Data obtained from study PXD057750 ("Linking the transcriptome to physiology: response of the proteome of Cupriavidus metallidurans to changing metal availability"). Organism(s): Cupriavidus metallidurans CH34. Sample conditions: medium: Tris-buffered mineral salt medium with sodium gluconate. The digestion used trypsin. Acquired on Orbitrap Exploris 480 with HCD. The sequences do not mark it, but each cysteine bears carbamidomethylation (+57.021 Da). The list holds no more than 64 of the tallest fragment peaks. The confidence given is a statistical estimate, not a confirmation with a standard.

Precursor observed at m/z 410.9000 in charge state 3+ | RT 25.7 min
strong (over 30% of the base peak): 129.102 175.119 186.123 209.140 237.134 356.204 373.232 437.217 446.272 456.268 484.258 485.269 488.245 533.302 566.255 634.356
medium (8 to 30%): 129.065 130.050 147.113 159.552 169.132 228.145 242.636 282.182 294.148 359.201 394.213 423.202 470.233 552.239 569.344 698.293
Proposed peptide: RAQQLTSSAIR
Match probability: 0.99
Not ruled out: nothing close
PTMs: none; Formula: C50H91N19O17; Calculated monoisotopic mass: 1229.6840 Da; Error: -4.8 ppm; Intensity explained: 39%; Bond coverage: 7 of 10; Protein match: Aminotransferase family protein (Rmet_2513, Q1LKD6); Location: 17-27; Protein's organism: Cupriavidus metallidurans; Measured neutral mass: 1229.678 Da
Peak assignments:
175.119: y1
228.145: b2
242.636: b4²⁺
356.204: b3
446.272: y4
456.268: a4
484.258: b4
533.302: y5
634.356: y6